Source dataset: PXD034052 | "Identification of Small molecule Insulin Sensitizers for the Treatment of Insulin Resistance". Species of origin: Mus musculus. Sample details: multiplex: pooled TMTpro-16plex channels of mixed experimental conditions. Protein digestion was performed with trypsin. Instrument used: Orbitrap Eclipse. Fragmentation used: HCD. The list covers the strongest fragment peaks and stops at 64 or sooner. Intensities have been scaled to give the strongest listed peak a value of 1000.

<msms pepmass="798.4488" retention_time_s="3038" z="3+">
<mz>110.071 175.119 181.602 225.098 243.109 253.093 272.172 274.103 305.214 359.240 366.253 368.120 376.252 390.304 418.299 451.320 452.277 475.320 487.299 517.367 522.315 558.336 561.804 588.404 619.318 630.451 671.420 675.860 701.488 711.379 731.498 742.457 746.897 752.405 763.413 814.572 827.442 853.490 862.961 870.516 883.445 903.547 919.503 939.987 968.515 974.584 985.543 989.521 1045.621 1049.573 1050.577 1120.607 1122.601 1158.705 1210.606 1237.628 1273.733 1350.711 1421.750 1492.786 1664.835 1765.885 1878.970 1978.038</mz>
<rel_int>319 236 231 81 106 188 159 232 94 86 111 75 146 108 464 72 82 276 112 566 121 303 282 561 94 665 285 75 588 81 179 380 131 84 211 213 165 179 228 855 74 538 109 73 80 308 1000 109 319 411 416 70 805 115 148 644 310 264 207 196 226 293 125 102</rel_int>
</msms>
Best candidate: [+304.2071]-AVLLLQNQC[+57.0215]PSITEHIPR
ID confidence: secure
Molecular formula: C99[13C]7H178N28[15N]2O30S
Theoretical neutral mass: 2392.3221 Da
Matched intensity: 22%
Bond coverage: 10 of 17
Protein's organism: Mus musculus
Observed mass: 2392.325 Da
Order taken from the database: Q6-C9, P10-I12, T13-E14, H15-I16
What each peak is:
110.071 → imm. H
175.119 → y1
272.172 → y2
305.214 → cleaved tag
376.252 → b1
475.320 → b2
522.315 → y4
588.404 → b3
701.488 → b4
752.405 → y6
814.572 → b5
1049.573 → y9
1050.577 → y9 isotope